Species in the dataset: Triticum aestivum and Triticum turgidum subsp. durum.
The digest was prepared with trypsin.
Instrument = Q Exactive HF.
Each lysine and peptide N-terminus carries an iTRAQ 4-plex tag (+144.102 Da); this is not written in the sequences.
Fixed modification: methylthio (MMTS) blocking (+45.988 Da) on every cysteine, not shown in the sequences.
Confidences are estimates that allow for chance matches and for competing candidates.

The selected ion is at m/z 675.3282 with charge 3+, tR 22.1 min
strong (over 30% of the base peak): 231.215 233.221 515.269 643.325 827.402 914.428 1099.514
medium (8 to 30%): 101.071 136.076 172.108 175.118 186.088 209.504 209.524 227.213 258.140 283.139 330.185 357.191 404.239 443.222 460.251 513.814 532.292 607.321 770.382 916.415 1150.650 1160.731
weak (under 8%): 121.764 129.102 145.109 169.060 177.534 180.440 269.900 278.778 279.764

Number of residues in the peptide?
18 residues.

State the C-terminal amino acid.
R, that is, arginine.

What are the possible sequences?
GQGQQPGQGQSGYFPTSR - 99%

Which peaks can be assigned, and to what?
101.071: Q immonium; 136.076: Y immonium; 145.109: intact tag; 175.118: y1; 186.088: internal-QG; 283.139: internal-QPG; 330.185: b2; 443.222: y4-NH3; 460.251: y4; 515.269: b4; 607.321: y5; 643.325: b5; 770.382: y6; 827.402: y7; 914.428: y8; 1099.514: y10

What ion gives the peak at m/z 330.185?
The peak at m/z 330.185 comes from b2, that is, the first 2 residues (GQ), charge 1+.

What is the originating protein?
Glutenin (HMW-GS 1Bx13, B8ZX17, Triticum aestivum), residues 431 to 448 (other genes whose proteins hold it: 14).

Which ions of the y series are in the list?
y1, y4, y5, y6, y7, y8 and y10.

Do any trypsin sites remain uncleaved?
The peptide contains none.